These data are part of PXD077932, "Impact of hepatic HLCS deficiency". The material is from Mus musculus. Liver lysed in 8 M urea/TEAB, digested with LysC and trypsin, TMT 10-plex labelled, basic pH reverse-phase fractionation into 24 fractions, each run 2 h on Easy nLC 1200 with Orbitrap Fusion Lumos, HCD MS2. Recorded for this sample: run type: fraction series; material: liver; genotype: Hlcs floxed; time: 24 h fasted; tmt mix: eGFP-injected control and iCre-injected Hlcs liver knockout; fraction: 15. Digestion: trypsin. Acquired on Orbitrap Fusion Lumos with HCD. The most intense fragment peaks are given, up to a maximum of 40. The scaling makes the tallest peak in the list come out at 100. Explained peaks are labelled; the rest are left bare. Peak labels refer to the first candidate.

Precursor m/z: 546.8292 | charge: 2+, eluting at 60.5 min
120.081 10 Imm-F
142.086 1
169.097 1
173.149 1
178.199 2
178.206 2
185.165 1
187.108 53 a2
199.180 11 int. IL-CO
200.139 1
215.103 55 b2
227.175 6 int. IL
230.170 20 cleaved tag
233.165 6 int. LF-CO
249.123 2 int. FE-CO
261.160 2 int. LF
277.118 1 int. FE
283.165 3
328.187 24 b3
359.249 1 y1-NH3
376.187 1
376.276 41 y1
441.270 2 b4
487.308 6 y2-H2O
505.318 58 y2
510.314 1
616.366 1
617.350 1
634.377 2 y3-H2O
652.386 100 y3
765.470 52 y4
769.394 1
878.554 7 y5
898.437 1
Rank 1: DVILFEK[+229.1629]
ID confidence: 0.99
Chemical formula: C49[13C]4H86N9[15N]O14
Calculated monoisotopic mass: 1091.6430 Da
Matched intensity: 96%
Cleavages seen: 5 of 6
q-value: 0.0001
Stretches of unproven order: D1-V2